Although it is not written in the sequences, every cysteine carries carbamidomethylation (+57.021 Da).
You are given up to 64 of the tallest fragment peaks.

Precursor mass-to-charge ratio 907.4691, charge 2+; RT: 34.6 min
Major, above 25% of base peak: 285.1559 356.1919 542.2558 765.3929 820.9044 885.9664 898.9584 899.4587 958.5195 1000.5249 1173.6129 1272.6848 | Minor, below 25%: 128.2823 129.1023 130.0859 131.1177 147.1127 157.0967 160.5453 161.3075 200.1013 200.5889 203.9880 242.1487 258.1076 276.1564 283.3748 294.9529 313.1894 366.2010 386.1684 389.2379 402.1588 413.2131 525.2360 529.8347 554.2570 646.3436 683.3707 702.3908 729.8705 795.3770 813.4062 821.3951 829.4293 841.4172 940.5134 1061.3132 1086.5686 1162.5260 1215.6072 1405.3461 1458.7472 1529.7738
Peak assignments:
| m/z | ion |
|---|---|
| 147.11 | y1 |
| 276.16 | y2 |
| 389.24 | y3 |
| 646.34 | y5 |
| 958.52 | y8 |
| 1086.57 | y9 |
| 1173.61 | y10 |
| 1272.68 | y11 |
| 1458.75 | y13 |
| 729.87 | y13(2+) |
| 1529.77 | y14 |
| 765.39 | y14(2+) |
| 829.43 | y15(2+) |
| 157.10 | b1 |
| 285.16 | b2 |
| 356.19 | b3 |
| 413.21 | b4 |
| 542.26 | b5 |
| 130.09 | y1-NH3 |
| 940.51 | y8-H2O |
| 820.90 | y15-NH3(2+) |
| 525.24 | b5-NH3 |
| 129.10 | a1 |
| 898.96 | p-NH3(2+) |
| 200.10 | int QA |
| 242.15 | int QL |
| 258.11 | int EQ |
| 313.19 | int PSK |
| 386.17 | int QAGE |
| 683.37 | int PSKEQL |
| 899.46 | p-NH3(2+) M+1 |
Plausible peptides:
  (+43.01)-IQAGEVSQPSKEQLEK - confident
Calculated monoisotopic mass: 1812.9218 Da; Precursor error: +1.0 ppm; Explained intensity: 75%; Bond coverage: 12 of 15; Protein match: Partner of Y14 and mago (PYM1, Q9BRP8); Observed mass: 1812.924 Da

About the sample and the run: This sample is of Homo sapiens origin. enzyme=trypsin. MS/MS fragmentation: HCD.